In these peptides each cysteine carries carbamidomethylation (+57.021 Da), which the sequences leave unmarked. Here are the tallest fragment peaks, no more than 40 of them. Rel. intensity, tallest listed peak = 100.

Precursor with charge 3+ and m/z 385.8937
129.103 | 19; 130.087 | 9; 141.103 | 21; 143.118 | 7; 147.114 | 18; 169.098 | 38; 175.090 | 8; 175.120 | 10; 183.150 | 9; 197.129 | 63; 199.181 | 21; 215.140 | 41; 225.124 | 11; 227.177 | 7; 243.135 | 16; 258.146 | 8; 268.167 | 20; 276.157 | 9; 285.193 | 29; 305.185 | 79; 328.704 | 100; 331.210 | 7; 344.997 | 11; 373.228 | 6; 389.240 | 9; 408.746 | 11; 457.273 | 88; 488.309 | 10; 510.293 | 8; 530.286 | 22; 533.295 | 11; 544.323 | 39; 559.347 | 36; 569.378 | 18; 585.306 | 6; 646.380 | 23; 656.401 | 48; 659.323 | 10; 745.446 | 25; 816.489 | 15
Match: ELPAVLEKEK
Estimated confidence: confident
Molecular formula: C52H90N12O17
Theoretical neutral mass: 1154.6547 Da
Share of listed intensity explained: 44%
Cleavages seen: 7 of 9
From protein: Ribitol-5-phosphate xylosyltransferase 1 (RXYLT1, Q9Y2B1)
Neutral mass: 1154.659 Da
Stretches of unproven order: E1-L2, E7-K8
Marked peaks:
147.114,y1
276.157,y2
533.295,y4
646.380,y5
745.446,y6
373.228,y6++
816.489,y7
408.746,y7++
457.273,y8++
305.185,y8+++
243.135,b2
510.293,b5
129.103,y1-H2O
130.087,y1-NH3
258.146,y2-H2O
225.124,b2-H2O
215.140,a2
268.167,int(PAV)

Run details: This sample is of Homo sapiens origin. Protein digestion was performed with trypsin. Note that fragmentation was by HCD.